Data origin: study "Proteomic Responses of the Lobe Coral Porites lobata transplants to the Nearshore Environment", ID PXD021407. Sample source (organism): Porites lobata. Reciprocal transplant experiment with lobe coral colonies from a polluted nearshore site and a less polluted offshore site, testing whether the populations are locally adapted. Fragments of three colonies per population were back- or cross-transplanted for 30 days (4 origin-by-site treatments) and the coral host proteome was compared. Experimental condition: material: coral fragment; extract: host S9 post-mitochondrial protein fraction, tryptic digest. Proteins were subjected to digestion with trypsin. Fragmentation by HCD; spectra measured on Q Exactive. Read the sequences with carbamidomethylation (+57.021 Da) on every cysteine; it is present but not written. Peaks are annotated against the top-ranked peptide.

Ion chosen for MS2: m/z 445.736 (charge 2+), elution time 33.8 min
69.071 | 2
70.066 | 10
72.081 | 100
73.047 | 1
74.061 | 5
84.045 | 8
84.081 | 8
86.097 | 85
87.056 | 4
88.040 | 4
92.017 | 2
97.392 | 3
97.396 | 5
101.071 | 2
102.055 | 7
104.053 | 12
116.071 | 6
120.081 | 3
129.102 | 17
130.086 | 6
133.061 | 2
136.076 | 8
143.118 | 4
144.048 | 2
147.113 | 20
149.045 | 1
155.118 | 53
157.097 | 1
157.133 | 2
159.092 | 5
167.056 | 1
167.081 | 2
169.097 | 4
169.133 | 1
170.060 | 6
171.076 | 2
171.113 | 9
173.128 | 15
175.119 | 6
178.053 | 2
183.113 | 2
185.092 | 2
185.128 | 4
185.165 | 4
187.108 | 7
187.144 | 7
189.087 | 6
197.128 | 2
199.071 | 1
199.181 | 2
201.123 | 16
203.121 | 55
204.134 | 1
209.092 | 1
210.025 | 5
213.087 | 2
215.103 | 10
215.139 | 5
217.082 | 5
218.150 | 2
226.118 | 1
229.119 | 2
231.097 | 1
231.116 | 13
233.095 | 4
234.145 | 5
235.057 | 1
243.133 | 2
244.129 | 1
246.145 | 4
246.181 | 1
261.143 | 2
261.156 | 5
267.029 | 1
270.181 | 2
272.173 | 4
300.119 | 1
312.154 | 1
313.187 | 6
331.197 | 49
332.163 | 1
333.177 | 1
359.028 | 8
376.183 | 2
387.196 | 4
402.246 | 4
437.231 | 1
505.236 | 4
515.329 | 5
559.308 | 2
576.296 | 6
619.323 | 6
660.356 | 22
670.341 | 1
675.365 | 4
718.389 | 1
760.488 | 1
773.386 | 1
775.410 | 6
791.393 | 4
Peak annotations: 147.11 -> y1+ | 234.15 -> y2+ | 331.20 -> y3+ | 559.31 -> y5+ | 660.36 -> y6+ | 791.39 -> y7+ | 231.12 -> b2+ | 332.16 -> b3+ | 129.10 -> y1-H2O+ | 130.09 -> y1-NH3+ | 313.19 -> y3-H2O+ | 215.10 -> y4-NH3++ | 773.39 -> y7-H2O+ | 387.20 -> y7-H2O++ | 203.12 -> a2+ | 157.10 -> internal PS-CO | 167.08 -> internal PS-H2O | 185.09 -> internal PS | 187.14 -> internal TI-CO | 197.13 -> internal TI-H2O | 201.12 -> internal ID-CO | 213.09 -> internal DP | 215.14 -> internal TI | 229.12 -> internal ID | 233.10 -> internal MT | 300.12 -> internal DPS | 70.07 -> imm. P | 72.08 -> imm. V | 74.06 -> imm. T | 84.08 -> imm. K-NH3 | 86.10 -> imm. L/I | 88.04 -> imm. D | 104.05 -> imm. M
Candidate peptides:
1. VMTIDPSK (confidence 95%)
Elemental formula: C38H67N9O13S
Matched intensity: 63%
From protein: Ependymin (PLOB_00028505, A0ABN8RVK4)
Observed mass: 889.457 Da